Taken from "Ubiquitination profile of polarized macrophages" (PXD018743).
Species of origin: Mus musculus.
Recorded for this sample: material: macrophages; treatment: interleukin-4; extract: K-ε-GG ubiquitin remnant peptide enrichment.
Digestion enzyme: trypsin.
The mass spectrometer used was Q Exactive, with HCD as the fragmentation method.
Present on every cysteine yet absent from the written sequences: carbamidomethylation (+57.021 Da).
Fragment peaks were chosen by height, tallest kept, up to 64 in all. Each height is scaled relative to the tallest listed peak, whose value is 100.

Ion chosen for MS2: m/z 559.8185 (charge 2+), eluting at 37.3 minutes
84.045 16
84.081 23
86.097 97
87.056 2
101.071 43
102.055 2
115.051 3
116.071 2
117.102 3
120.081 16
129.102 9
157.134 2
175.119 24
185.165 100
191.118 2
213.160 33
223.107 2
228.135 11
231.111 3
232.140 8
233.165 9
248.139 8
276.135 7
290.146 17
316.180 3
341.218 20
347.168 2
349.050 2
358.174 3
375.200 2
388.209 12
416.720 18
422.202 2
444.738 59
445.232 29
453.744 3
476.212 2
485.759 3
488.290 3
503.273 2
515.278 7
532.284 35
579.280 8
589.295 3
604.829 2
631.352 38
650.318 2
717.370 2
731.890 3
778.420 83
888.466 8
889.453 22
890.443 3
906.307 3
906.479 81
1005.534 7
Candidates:
1. LVQFVK(gg)DR, near certain, 99%
PTMs: a diglycine remnant of ubiquitin on K6 | Chemical formula: C50H83N15O14 | Theoretical neutral mass: 1117.6244 Da | Mass error: -1.7 ppm | Matched intensity: 84% | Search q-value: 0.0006 | Observed mass: 1117.622 Da
Peak labels:
Imm-Q-NH3	84.045
Imm-L/I	86.097
Imm-Q	101.071
Imm-F	120.081
y1	175.119
a2	185.165
b2	213.160
internal VQ	228.135
internal QF-CO	248.139
internal QF	276.135
y2	290.146
y4++	316.180
b3	341.218
internal K(gg)D	358.174
internal VQF	375.200
y6-H2O++	444.738
y6-NH3++	445.232
y6++	453.744
b4	488.290
y7++	503.273
y3	532.284
y4	631.352
y5	778.420
y6-H2O	888.466
y6-NH3	889.453
y6	906.479